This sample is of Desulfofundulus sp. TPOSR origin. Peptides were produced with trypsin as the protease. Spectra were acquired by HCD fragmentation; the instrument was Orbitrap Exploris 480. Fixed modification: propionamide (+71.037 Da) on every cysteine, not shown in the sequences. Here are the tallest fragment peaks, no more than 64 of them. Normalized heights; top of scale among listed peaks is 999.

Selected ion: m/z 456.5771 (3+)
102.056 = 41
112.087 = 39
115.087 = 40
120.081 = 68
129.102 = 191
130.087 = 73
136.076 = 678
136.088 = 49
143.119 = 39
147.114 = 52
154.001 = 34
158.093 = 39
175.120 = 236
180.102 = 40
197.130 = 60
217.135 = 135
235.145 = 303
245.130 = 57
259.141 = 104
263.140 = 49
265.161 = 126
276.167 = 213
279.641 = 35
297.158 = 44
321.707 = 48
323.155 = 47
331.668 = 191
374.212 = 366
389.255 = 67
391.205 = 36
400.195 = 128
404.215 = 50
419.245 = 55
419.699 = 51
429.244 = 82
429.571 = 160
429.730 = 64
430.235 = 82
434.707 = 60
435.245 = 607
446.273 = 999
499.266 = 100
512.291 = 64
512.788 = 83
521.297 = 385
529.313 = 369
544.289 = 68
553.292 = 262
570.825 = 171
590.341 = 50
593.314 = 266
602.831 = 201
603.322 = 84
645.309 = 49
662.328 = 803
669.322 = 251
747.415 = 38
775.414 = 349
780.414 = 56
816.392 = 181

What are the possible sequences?
YVRQDLM[Oxidation]GITR
Match confidence: 0.99

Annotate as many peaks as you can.
446.27 y4, 662.33 b5, 136.08 imm Y, 435.25 prec-CH4SO+++, 521.30 y9-CH4SO++, 529.31 y5-CH4SO, 775.41 b6, 235.15 a2, 593.31 y5, 553.29 y9++, 175.12 y1, 276.17 y2, 602.83 y10++, 331.67 b5++, 400.20 RQD internal, 265.16 y5-CH4SO++, 259.14 y2-NH3, 499.27 VRQD internal, 429.24 y4-NH3, 544.29 y9-H2O++, 389.26 y3, 245.13 b2-H2O, 419.25 b3, 263.14 b2, 645.31 b5-NH3, 323.16 b5-NH3++, 297.16 y5++, 112.09 imm R-NH3, 158.09 y1-NH3, 747.42 a6

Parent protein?
Adenosine-5'-phosphosulfate reductase alpha subunit (apsA, Q8VRT8, Desulfofundulus thermobenzoicus), residues 20 to 30; the same sequence is also encoded elsewhere (other genes: 1).

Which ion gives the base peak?
m/z 446.273 is identified as y4, representing the last 4 residues (GITR), charge 1+.

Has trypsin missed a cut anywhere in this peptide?
1 (after R3).

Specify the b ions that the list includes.
b2, b3, b5 and b6.